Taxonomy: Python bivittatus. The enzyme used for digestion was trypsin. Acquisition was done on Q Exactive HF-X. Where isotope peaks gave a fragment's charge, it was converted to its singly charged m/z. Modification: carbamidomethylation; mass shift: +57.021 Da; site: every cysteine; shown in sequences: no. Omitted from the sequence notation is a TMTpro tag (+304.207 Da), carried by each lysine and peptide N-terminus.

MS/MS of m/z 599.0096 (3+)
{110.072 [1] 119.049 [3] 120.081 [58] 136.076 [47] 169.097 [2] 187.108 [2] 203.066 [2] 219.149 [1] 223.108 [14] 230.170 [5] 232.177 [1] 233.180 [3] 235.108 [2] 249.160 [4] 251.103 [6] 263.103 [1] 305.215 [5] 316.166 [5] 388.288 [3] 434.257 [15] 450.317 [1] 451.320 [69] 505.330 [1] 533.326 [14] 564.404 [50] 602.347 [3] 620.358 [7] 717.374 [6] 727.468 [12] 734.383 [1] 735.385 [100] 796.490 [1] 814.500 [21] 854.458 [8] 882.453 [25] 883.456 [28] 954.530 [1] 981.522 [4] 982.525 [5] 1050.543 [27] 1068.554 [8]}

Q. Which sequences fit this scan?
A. EVSDFVSYLK (confidence 99%)

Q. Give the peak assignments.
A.
m/z 120.081: F immonium
m/z 136.076: Y immonium
m/z 169.097: int(VS-H2O)
m/z 187.108: int(VS)
m/z 203.066: int(SD)
m/z 223.108: int(SY-CO)
m/z 235.108: int(DF-CO)
m/z 251.103: int(SY)
m/z 263.103: int(DF)
m/z 305.215: whole tag
m/z 434.257: b1
m/z 451.320: y1
m/z 505.330: a2
m/z 533.326: b2
m/z 564.404: y2
m/z 602.347: b3-H2O
m/z 620.358: b3
m/z 717.374: b4-H2O
m/z 727.468: y3
m/z 735.385: b4
m/z 796.490: y4-H2O
m/z 814.500: y4
m/z 854.458: a5
m/z 882.453: b5
m/z 883.456: b5 isotope
m/z 981.522: b6
m/z 1050.543: b7-H2O
m/z 1068.554: b7

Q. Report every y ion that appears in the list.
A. y1, y2, y3 and y4.

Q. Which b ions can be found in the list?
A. b1, b2, b3, b4, b5, b6 and b7.

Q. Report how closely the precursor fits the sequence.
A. Calc. m/z 599.0093, error +0.5 ppm.

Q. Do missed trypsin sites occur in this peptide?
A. None were missed.